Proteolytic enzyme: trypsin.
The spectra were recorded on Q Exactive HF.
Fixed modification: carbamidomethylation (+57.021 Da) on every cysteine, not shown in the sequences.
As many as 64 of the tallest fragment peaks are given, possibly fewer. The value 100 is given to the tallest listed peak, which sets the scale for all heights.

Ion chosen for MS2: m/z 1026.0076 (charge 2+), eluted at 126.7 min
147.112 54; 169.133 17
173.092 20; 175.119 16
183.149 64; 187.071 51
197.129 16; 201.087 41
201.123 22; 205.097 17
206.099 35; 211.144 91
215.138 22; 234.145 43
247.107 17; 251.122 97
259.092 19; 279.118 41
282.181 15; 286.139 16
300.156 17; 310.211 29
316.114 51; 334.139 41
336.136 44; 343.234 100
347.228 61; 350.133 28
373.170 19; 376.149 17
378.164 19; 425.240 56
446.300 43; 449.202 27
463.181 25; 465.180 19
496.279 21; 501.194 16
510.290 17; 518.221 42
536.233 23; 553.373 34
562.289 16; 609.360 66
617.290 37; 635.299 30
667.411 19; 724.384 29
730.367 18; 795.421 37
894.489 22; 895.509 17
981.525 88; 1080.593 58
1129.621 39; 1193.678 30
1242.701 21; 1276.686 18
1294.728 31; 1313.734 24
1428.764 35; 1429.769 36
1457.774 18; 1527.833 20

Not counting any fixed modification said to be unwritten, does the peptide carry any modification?
The answer is no.

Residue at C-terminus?
K, that is, lysine.

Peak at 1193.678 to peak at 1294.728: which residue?
The difference is 101.050, which corresponds to threonine (T), residue mass 101.048.

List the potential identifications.
MFGEEYTLVSVADYVLSK
Certainty: 99%

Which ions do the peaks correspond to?
- 147.112: y1+
- 234.145: y2+
- 251.122: a2+
- 279.118: b2+
- 286.139: int(VAD)
- 316.114: int(GEE)
- 334.139: int(FGE)
- 336.136: b3+
- 347.228: y3+
- 350.133: int(ADY)
- 373.170: int(SVAD)
- 378.164: int(DYV)
- 446.300: y4+
- 449.202: int(VADY)
- 463.181: int(FGEE)
- 465.180: b4+
- 609.360: y5+
- 724.384: y6+
- 795.421: y7+
- 894.489: y8+
- 981.525: y9+
- 1080.593: y10+
- 1193.678: y11+
- 1294.728: y12+
- 1457.774: y13+

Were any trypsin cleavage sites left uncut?
None were missed.

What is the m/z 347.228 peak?
mz=347.228; ion=y3+; description=the last 3 residues (LSK), charge 1+